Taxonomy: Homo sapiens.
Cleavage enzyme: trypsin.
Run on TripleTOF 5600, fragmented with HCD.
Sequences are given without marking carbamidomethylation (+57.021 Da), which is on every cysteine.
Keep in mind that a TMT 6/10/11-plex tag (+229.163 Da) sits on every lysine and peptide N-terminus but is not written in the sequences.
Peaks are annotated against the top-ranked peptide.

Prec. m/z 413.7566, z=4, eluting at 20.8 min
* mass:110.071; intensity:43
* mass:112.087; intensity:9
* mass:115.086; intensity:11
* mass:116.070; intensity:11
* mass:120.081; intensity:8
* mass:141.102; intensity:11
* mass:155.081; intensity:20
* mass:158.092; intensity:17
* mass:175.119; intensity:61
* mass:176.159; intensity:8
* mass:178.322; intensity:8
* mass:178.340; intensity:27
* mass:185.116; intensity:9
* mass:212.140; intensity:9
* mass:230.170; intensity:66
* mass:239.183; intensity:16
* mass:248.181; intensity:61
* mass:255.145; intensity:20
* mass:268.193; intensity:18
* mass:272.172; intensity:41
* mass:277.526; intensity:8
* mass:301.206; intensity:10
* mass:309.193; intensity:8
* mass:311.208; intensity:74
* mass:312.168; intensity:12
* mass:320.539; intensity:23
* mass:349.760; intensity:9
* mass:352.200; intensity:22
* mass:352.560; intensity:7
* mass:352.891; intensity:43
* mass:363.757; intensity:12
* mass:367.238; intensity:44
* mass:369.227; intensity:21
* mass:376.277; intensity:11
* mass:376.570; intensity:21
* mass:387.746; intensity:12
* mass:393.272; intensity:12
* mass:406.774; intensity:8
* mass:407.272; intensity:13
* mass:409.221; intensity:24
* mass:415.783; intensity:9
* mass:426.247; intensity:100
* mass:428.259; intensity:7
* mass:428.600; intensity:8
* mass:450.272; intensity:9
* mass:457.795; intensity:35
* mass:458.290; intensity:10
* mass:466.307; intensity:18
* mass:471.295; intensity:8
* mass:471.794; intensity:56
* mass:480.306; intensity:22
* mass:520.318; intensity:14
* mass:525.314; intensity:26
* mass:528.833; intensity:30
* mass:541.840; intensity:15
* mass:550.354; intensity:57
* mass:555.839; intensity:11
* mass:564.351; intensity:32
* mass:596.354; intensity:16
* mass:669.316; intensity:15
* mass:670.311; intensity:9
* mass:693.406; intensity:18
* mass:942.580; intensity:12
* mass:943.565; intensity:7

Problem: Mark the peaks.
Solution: 175.12 [y1 +R], 272.17 [y2 +P], 369.23 [y3 +P], 185.12 [y3²⁺], 426.25 [y4 +G], 525.31 [y5 +V], 596.35 [y6 +A], 693.41 [y7 +P], 415.78 [b3²⁺ +RKS], 277.53 [b3³⁺], 480.31 [b4²⁺ +E], 320.54 [b4³⁺], 528.83 [b5²⁺ +P], 352.89 [b5³⁺], 564.35 [b6²⁺ +A], 376.57 [b6³⁺], 428.60 [b8³⁺ +VG], 158.09 [y1-NH3], 255.15 [y2-NH3], 352.20 [y3-NH3], 409.22 [y4-NH3], 363.76 [b2-NH3²⁺], 406.77 [b3-H2O²⁺], 407.27 [b3-NH3²⁺], 942.58 [b4-NH3], 471.79 [b4-NH3²⁺], 520.32 [b5-NH3²⁺], 555.84 [b6-NH3²⁺], 155.08 [internal-GP], 112.09 [R-NH3 immonium], 230.17 [intact tag]

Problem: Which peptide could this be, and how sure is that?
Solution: RKSEPAVGPPR - firm

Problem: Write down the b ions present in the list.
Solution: b3, b4, b5, b6 and b8.

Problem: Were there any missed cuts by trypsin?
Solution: 2 left uncut: after R1 and K2.

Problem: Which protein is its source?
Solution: Sorbin and SH3 domain-containing protein 2 (SORBS2, O94875), residues 257 to 267.